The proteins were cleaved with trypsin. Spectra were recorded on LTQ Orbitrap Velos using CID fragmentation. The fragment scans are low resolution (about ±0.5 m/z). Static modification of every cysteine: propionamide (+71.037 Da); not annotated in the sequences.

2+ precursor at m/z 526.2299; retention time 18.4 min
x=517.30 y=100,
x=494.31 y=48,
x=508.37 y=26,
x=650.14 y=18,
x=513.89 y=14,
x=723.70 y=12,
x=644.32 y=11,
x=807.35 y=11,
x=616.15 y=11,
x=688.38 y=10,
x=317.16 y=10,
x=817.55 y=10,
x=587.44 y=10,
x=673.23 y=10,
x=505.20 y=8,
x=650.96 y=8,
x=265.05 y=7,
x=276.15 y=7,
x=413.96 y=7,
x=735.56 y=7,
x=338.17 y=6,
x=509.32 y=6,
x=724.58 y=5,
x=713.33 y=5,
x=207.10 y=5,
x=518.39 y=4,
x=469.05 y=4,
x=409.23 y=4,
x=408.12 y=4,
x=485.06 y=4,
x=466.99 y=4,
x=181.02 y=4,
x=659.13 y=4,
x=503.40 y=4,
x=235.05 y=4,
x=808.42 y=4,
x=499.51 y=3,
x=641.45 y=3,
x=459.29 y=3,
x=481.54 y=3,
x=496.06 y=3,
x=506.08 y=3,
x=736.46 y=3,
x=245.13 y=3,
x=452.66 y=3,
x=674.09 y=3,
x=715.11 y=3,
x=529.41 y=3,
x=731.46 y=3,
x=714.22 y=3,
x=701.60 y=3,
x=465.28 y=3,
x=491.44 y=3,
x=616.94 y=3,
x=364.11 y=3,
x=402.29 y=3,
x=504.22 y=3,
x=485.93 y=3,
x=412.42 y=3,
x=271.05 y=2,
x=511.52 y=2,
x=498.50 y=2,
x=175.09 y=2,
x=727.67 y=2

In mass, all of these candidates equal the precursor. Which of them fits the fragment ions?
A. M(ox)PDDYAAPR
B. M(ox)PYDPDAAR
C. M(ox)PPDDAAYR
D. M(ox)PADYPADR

Result: B, M(ox)PYDPDAAR.

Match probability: 0.98
Peak assignments:
175.09  y1
245.13  b2
317.16  y3
408.12  b3
505.20  b4-H2O
506.08  b4-H2O M+1
517.30  parent-H2O++
529.41  y5
644.32  y6
807.35  y7
808.42  y7 M+1